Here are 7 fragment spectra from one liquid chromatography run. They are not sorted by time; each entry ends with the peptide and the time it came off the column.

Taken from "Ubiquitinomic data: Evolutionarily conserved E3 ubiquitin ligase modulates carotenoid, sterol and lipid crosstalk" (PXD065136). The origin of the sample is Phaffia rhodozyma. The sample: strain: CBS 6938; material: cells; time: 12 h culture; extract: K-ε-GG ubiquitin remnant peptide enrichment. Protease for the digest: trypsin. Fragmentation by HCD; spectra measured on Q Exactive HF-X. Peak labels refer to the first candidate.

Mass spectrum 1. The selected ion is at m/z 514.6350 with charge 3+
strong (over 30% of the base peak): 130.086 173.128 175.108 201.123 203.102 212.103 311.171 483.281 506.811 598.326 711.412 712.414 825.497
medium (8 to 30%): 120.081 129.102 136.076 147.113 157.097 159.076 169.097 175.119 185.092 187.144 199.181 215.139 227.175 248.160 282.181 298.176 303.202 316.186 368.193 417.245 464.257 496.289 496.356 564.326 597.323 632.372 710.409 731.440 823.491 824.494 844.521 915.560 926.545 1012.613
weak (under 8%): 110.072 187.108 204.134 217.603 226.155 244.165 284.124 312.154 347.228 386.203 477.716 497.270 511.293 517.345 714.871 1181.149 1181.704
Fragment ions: a2 at 173.128; y9²⁺ at 506.811; y13-NH3²⁺ at 712.414; b2 at 201.123; y6 at 731.440; y9 at 1012.613; y5 at 632.372; y7 at 844.521; y1 at 175.119; y10²⁺ at 564.326; y8 at 915.560; PAL internal at 282.181; y4 at 517.345; DPA internal at 284.124
Likeliest peptide: TVLTDPALVDTLKR
ID confidence: firm
Probable co-eluting peptide: TTLLSYVTK (2+), giving y1 at 147.113; b2 at 203.102; y2 at 248.160; b3 at 316.186; y3 at 347.228; y5 at 597.323; y6 at 710.409; y7 at 823.491
Elution time: 74.7 minutes

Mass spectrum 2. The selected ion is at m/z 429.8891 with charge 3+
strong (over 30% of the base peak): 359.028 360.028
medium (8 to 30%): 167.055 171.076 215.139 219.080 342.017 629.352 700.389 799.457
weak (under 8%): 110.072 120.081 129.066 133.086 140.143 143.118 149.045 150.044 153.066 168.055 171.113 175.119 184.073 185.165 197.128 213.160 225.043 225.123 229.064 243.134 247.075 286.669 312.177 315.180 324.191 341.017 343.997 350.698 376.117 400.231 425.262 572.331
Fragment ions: a2 at 219.080; y6 at 700.389; y5 at 629.352; y7 at 799.457; b2 at 247.075; y3 at 425.262; y1 at 175.119; y6²⁺ at 350.698; y2 at 312.177; b3 at 376.117; imm. F at 120.081; y5²⁺ at 315.180; y4 at 572.331; y7²⁺ at 400.231; b2-H2O at 229.064; y4²⁺ at 286.669; imm. H at 110.072
Likeliest peptide: DMEIVAGFLHR
ID confidence: firm
Elution time: 85.0 minutes

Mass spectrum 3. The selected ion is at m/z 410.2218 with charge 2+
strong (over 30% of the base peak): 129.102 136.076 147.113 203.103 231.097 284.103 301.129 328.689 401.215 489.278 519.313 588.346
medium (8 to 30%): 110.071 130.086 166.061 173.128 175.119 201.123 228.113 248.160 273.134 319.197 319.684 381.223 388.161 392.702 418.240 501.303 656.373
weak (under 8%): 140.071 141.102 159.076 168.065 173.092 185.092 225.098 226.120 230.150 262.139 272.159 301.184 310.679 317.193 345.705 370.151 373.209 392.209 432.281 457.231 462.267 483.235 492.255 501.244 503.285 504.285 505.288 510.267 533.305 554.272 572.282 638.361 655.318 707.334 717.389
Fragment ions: y6²⁺ at 328.689; b2 at 301.129; y5 at 519.313; y1-H2O at 129.102; imm. Y at 136.076; y1 at 147.113; parent-H2O²⁺ at 401.215; imm. H at 110.071; y2 at 248.160; y1-NH3 at 130.086; a2 at 273.134; y6-H2O²⁺ at 319.684; y6 at 656.373; y3 at 319.197; SL internal at 201.123; SL-CO internal at 173.128; b3 at 388.161; y5-H2O at 501.303; SLA internal at 272.159; b5 at 572.282; y4 at 432.281; y2-H2O at 230.150; HS internal at 225.098; b6-H2O at 655.318; SLAT internal at 373.209; AT internal at 173.092; b4-H2O at 483.235; b3-H2O at 370.151; y6-H2O at 638.361; y3-H2O at 301.184; b5-H2O at 554.272; b4 at 501.244
Likeliest peptide: YHSLATK
ID confidence: firm
Elution time: 9.0 minutes

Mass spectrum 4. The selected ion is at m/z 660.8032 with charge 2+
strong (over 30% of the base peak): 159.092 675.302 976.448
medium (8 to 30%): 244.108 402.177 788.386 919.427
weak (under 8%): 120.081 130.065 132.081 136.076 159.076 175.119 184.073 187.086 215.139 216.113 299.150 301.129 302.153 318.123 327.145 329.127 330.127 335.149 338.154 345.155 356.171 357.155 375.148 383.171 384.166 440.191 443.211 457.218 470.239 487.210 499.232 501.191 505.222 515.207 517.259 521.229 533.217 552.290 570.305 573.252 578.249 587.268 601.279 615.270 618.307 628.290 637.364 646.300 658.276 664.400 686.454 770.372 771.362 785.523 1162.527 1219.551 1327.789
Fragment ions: y5 at 675.302; imm. W at 159.092; y8 at 976.448; y6 at 788.386; b4 at 402.177; y7 at 919.427; GW internal at 244.108; y5-NH3 at 658.276; WGM internal at 375.148; y4 at 578.249; y1 at 175.119; b3 at 345.155; b5 at 533.217; b2 at 159.076; a5 at 505.222; b6-H2O at 628.290; y2 at 335.149; y9-NH3²⁺ at 573.252; b5-H2O at 515.207; y5²⁺ at 338.154; GWG internal at 301.129; b4-H2O at 384.166; a6 at 618.307; b6 at 646.300; y9 at 1162.527; b3-H2O at 327.145; PGWC[Carbamidomethyl] internal at 501.191; GW-CO internal at 216.113; y2-NH3 at 318.123; y3 at 521.229; y10 at 1219.551; y6-NH3 at 771.362; GML internal at 302.153
Likeliest peptide: TGWGMLPGWC[Carbamidomethyl]R
ID confidence: firm
Elution time: 85.9 minutes

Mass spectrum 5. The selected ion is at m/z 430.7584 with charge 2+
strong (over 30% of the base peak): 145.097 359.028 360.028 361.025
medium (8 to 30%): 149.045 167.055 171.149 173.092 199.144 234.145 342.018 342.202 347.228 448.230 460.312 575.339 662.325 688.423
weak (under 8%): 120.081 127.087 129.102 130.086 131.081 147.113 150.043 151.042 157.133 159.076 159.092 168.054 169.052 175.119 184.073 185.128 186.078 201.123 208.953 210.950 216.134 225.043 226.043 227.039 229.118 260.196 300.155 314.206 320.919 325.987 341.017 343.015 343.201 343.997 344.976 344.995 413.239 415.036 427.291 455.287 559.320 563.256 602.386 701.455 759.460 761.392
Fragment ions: a2 at 145.097; y6 at 688.423; b2 at 173.092; y5 at 575.339; y2 at 234.145; IDI internal at 342.202; y3 at 347.228; y4 at 460.312; y7 at 759.460; y1-H2O at 129.102; y1 at 147.113; y1-NH3 at 130.086; y2-H2O at 216.134; AID internal at 300.155; IDII internal at 455.287; IIS internal at 314.206
Likeliest peptide: TAIDIISK
ID confidence: firm
Probable co-eluting peptide: VVVDWSR (2+), giving y1 at 175.119; b2 at 199.144; b4 at 413.239; y3 at 448.230; y4 at 563.256; y5 at 662.325; y6 at 761.392
Elution time: 46.9 minutes

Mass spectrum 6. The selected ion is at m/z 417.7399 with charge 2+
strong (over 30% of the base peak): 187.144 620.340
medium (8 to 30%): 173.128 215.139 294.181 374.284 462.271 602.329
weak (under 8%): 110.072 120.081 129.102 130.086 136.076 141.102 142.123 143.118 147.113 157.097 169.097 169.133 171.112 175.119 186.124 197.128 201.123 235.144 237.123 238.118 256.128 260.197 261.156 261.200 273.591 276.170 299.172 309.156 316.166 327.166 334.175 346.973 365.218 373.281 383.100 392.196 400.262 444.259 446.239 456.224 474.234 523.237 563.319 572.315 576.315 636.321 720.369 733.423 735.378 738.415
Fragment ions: a2 at 187.144; y6 at 620.340; y4 at 462.271; y6-H2O at 602.329; y2 at 294.181; b2 at 215.139; y1 at 147.113; y1-H2O at 129.102; GTPA internal at 327.166; PA internal at 169.097; PAF internal at 316.166; IG-CO internal at 143.118; y1-NH3 at 130.086; GTP-H2O internal at 238.118; y2-H2O at 276.170; y7 at 733.423; imm. F at 120.081; y5 at 563.319; y3 at 365.218; y4-H2O at 444.259; PA-CO internal at 141.102; GTP internal at 256.128; b2-H2O at 197.128; IG internal at 171.112
Likeliest peptide: TIGTPAFK
ID confidence: firm
Probable co-eluting peptide: TVLMMGGK (2+), giving b2 at 201.123; y3 at 261.156; y4 at 392.196; y5 at 523.237; y6 at 636.321
Elution time: 38.3 minutes

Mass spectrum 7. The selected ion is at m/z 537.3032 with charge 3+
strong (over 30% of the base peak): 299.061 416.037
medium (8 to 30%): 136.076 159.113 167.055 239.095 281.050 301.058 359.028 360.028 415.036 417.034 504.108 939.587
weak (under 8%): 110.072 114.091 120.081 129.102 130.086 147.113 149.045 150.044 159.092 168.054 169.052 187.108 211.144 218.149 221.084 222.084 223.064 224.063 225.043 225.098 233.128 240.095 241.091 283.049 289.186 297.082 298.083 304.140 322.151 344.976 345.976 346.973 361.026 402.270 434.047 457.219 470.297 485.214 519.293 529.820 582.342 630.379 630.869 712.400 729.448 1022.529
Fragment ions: a2 at 159.113; imm. Y at 136.076; y9 at 939.587; b2 at 187.108; y13²⁺ at 712.400; imm. H at 110.072; y12²⁺ at 630.869; y1 at 147.113; y1-H2O at 129.102; y4 at 402.270; y2 at 218.149; y3 at 289.186; y10-H2O²⁺ at 529.820; y7 at 729.448; y1-NH3 at 130.086; y11²⁺ at 582.342; y6 at 630.379; y9²⁺ at 470.297
Likeliest peptide: SVYPSHPLVLDLAAK
ID confidence: firm
Elution time: 78.4 minutes